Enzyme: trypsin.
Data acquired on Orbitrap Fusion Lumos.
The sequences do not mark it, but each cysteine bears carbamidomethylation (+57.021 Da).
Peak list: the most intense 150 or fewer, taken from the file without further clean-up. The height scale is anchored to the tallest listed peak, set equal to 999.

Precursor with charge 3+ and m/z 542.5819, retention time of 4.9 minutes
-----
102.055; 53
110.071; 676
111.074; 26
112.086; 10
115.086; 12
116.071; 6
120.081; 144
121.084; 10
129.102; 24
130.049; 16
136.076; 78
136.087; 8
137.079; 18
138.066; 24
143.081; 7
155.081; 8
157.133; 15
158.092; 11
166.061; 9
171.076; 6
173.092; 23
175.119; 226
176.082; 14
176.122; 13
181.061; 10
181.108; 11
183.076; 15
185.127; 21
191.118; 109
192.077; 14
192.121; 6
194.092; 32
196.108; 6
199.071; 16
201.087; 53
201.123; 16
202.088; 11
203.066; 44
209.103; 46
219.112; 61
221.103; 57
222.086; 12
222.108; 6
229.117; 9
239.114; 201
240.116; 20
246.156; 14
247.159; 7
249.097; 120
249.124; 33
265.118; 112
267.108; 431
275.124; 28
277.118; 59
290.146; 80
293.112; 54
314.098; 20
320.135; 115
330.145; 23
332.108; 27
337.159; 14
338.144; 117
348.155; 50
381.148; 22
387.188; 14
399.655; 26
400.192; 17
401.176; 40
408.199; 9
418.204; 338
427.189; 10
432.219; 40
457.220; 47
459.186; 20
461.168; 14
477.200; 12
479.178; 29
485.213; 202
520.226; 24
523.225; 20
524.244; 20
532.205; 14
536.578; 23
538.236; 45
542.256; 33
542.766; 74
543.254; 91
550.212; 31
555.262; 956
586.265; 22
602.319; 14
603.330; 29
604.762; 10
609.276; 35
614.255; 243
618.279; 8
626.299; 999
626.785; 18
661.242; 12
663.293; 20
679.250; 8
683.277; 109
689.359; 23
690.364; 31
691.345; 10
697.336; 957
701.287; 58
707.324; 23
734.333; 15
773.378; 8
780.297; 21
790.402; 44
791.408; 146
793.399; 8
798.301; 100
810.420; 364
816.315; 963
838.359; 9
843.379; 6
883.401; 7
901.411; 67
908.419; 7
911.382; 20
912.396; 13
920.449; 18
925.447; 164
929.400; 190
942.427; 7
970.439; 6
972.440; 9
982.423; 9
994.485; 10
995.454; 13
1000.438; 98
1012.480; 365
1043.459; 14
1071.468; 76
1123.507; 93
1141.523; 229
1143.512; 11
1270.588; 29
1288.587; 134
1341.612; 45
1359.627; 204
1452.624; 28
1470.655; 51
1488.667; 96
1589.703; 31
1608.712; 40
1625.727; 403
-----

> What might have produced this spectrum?
HEAFESDLAAHQDR
Match probability: 99%
Other possibilities: none found

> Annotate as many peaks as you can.
102.055 immonium E; 110.071 immonium H; 111.074 immonium H isotope; 112.086 immonium R-NH3; 115.086 int. AA-CO; 120.081 immonium F; 121.084 immonium F isotope; 143.081 int. AA; 157.133 int. LA-CO; 158.092 y1-NH3; 173.092 int. EA-CO; 175.119 y1; 176.122 y1 isotope; 181.108 int. AH-CO; 183.076 int. EA-H2O; 185.127 int. LA; 191.118 int. AF-CO; 192.121 int. AF-CO isotope; 201.087 int. EA; 201.123 int. DL-CO; 202.088 int. EA isotope; 203.066 int. SD; 209.103 int. AH; 219.112 int. AF; 229.117 int. DL; 239.114 a2; 240.116 a2 isotope; 249.097 b2-H2O; 249.124 int. FE-CO; 267.108 b2; 277.118 int. FE; 290.146 y2; 314.098 int. ESD-H2O; 320.135 b3-H2O; 330.145 int. EAF-H2O; 332.108 int. ESD; 337.159 int. AHQ; 338.144 b3; 348.155 int. EAF; 381.148 int. HQD; 387.188 int. SDLA; 399.655 b7-H2O++; 400.192 y3-H2O; 401.176 y3-NH3; 408.199 int. AAHQ; 418.204 y3; 457.220 a4; 477.200 int. EAFE; 479.178 int. FESD; 485.213 b4; 536.578 p-H2O+++; 538.236 y4-NH3; 555.262 y4; 586.265 a5; 609.276 y5-NH3; 614.255 b5; 626.299 y5; 683.277 b6-H2O; 697.336 y6; 701.287 b6; 793.399 y7-NH3; 798.301 b7-H2O; 810.420 y7; 816.315 b7; 908.419 y8-NH3; 911.382 b8-H2O; 925.447 y8; 929.400 b8; 972.440 a9; 982.423 b9-H2O; 995.454 y9-NH3; 1000.438 b9; 1012.480 y9; 1071.468 b10; 1123.507 y10-H2O; 1141.523 y10; 1270.588 y11-H2O; 1288.587 y11; 1341.612 y12-H2O; 1359.627 y12; 1470.655 y13-H2O; 1488.667 y13; 1625.727 p

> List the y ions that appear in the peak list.
y1, y2, y3, y4, y5, y6, y7, y8, y9, y10, y11, y12 and y13.

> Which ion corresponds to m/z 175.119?
At m/z 175.119: y1, corresponding to the last residue (R), charge 1+.

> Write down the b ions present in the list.
b2, b3, b4, b5, b6, b7, b8, b9 and b10.